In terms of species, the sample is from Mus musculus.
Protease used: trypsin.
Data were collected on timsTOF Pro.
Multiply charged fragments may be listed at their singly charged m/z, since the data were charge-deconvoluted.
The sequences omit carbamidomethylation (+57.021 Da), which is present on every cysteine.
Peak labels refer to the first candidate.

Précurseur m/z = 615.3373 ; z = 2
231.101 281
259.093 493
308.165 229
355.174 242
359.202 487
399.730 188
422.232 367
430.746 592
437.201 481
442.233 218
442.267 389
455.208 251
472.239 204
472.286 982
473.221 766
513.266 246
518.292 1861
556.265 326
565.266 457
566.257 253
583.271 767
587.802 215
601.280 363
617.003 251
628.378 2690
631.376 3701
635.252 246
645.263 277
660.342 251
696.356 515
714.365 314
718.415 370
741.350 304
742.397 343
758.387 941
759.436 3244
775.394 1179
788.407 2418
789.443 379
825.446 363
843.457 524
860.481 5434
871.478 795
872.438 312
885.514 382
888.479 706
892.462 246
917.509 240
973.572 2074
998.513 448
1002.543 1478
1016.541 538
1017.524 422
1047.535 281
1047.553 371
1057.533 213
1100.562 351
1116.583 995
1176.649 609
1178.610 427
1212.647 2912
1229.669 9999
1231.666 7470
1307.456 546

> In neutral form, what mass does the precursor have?
With 1.00728 as the proton mass, (m/z − 1.00728) × 2 = 1228.660 Da.

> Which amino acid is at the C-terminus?
Arginine, R.

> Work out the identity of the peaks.
359.202 -> y3 | 442.267 -> b3 | 472.286 -> y4 | 628.378 -> y6 | 741.350 -> b6-NH3 | 758.387 -> b6 | 788.407 -> y7 | 871.478 -> b7 | 1002.543 -> y8 | 1116.583 -> y9 | 1229.669 -> precursor

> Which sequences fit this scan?
LNK[hydroxyisobutyryl]CGVISPR
Estimated probability: 90%
Competing matches: -